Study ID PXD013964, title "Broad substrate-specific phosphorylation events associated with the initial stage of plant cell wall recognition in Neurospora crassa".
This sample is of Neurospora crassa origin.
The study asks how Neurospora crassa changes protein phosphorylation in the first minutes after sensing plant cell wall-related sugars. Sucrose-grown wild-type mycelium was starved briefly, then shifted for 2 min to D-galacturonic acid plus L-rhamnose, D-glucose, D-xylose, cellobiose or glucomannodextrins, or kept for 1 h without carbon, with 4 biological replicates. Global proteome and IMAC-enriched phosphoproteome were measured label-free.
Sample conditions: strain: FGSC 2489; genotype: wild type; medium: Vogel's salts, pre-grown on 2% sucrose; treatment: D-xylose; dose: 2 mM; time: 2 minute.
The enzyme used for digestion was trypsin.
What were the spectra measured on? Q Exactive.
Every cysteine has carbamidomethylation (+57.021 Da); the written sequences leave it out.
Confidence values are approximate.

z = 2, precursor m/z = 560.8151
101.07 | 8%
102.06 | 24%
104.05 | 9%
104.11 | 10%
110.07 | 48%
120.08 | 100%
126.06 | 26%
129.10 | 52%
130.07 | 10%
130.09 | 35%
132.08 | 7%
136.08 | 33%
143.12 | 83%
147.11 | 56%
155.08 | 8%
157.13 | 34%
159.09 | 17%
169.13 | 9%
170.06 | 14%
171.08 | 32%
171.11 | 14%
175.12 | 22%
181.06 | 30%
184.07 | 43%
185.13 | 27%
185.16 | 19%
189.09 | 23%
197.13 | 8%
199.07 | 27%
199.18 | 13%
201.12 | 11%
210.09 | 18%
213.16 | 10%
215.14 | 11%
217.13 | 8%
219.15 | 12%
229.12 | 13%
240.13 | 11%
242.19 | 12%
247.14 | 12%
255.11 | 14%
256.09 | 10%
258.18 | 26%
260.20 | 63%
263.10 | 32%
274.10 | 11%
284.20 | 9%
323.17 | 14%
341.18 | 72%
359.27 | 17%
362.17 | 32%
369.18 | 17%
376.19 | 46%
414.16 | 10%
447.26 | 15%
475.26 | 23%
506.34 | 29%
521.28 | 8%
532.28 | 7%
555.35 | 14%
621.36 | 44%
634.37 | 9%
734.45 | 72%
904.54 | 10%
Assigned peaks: a1 at 102.06 | imm. F at 120.08 | y1-H2O at 129.10 | y1-NH3 at 130.09 | y1 at 147.11 | a2 at 189.09 | b2-H2O at 199.07 | y2-H2O at 242.19 | b3-H2O at 256.09 | y2 at 260.20 | b3 at 274.10 | int GIL at 284.20 | y3 at 359.27 | int DFV at 362.17 | b4-H2O at 369.18 | int LDF at 376.19 | int LDFV at 475.26 | y4 at 506.34 | y5 at 621.36 | y6 at 734.45 | y8 at 904.54
Peptide: ESGILDFVLK, 0.99
Modified residues: none | Calculated mass: 1119.6176 Da | Mass error: -1.7 ppm | Intensity explained: 46% | Bonds covered: 8 of 9 | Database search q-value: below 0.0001 | From protein: Uncharacterized protein (NCU05553, Q7S710) | Location: 49-58 | Organism: Neurospora crassa